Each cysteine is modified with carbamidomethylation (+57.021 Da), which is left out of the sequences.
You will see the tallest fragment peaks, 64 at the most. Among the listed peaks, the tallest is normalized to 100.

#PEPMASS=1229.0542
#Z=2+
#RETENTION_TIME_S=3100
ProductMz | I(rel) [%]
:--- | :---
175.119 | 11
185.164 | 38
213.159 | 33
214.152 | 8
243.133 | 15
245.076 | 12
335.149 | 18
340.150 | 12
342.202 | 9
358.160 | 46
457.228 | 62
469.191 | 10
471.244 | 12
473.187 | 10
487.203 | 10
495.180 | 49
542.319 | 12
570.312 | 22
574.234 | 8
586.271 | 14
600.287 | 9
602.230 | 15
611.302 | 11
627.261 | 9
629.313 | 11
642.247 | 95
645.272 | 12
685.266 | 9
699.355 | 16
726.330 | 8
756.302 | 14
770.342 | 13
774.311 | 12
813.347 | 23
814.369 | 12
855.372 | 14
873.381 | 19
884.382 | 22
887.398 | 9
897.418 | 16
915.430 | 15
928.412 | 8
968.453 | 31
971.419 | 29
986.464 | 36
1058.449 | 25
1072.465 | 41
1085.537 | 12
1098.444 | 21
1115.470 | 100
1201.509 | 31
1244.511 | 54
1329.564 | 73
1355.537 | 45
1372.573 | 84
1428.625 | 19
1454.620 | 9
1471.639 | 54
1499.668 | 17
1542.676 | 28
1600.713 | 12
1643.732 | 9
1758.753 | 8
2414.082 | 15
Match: VIEDLEDTAVQEGSSAK[Carbamyl]FCCR (good, 90%)
Elemental formula: C100H161N29O39S2
Monoisotopic mass: 2456.0948 Da
Intensity explained: 72%
Protein: Obscurin (Obscn, A2AAJ9)
Peak assignments:
y1: 175.119
y2: 335.149
y3: 495.180
y4: 642.247
y5: 813.347
y6: 884.382
y7: 971.419
y8: 1058.449
y9: 1115.470
y10: 1244.511
y11: 1372.573
y12: 1471.639
y13: 1542.676
y14: 1643.732
y15: 1758.753
b2: 213.159
b3: 342.202
b4: 457.228
b5: 570.312
b6: 699.355
b8: 915.430
b9: 986.464
b10: 1085.537
y9-NH3: 1098.444
y11-NH3: 1355.537
y12-NH3: 1454.620
b8-H2O: 897.418
b9-H2O: 968.453
a2: 185.164
a5: 542.319
internal IE: 243.133
internal ED: 245.076
internal IED-H2O: 340.150
internal IED: 358.160
internal IEDL: 471.244
internal DLED: 473.187
internal EDLE: 487.203

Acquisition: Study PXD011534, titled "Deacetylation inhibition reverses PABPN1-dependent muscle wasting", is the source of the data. Source organism: Mus musculus. The study asks how reduced PABPN1 levels cause muscle wasting by comparing proteome and acetylome of mouse muscles expressing shRNA against PABPN1 with control muscles. Acetylated peptides were enriched with anti-acetyl-lysine beads and analysed alongside total proteomes. Sample conditions: genotype: PABPN1 knockdown (shRNA); extract: acetyl-lysine peptide enrichment. Protease for the digest: trypsin. Data acquired on Q Exactive.